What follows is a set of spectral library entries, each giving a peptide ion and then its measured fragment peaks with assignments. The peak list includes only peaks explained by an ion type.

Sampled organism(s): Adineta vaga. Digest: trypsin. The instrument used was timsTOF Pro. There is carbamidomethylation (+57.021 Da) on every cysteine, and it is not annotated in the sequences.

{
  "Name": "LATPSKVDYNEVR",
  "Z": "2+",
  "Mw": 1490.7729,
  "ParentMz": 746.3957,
  "ions": [[286.177, 0.06, "b3"], [313.188, 0.06, "internal-PSK"], [511.766, 0.16, "y8++"], [517.275, 0.13, "y4"], [555.282, 0.10, "y9++"], [580.351, 0.07, "b6-H2O"], [595.294, 0.11, "y10-NH3++"], [603.811, 1.00, "y10++"], [645.331, 0.26, "y11-H2O++"], [654.333, 0.66, "y11++"], [654.835, 0.72, "y11++ iso1"], [680.338, 0.41, "y5"], [689.852, 0.10, "y12++"], [690.354, 0.14, "y12++ iso1"], [697.431, 0.13, "b7"], [737.392, 0.39, "parent-H2O++"], [737.888, 0.47, "parent-NH3++"], [795.365, 0.50, "y6"], [812.450, 0.08, "b8"], [894.432, 0.57, "y7"], [1022.522, 0.21, "y8"], [1109.550, 0.16, "y9"], [1206.611, 0.39, "y10"]]
}
Probability: 99%

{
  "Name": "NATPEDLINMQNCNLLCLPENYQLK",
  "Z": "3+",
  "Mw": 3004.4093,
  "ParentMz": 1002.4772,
  "ions": [[287.134, 0.09, "b3"], [388.255, 0.05, "y3"], [446.234, 0.10, "y7++"], [455.213, 0.05, "internal-PEDL"], [502.775, 0.08, "y8++"], [551.320, 0.08, "y4"], [568.300, 0.05, "internal-PEDLI"], [582.792, 0.08, "y9++"], [628.258, 0.07, "b6"], [639.331, 0.08, "y10++"], [665.364, 0.06, "y5"], [723.330, 0.06, "b7-H2O"], [741.339, 0.19, "b7"], [794.406, 0.06, "y6"], [836.415, 0.07, "b8-H2O"], [854.425, 0.39, "b8"], [891.457, 1.00, "y7"], [953.966, 0.06, "y15++"], [968.468, 0.10, "b9"], [996.803, 0.06, "parent-NH3+++"], [1004.541, 0.25, "y8"], [1019.479, 0.05, "y16++"], [1076.503, 0.15, "y17++"], [1099.508, 0.11, "b10"], [1164.570, 0.30, "y9"], [1227.566, 0.06, "b11"], [1277.657, 0.11, "y10"], [1360.148, 0.10, "y22++"]]
}
Probability: 99%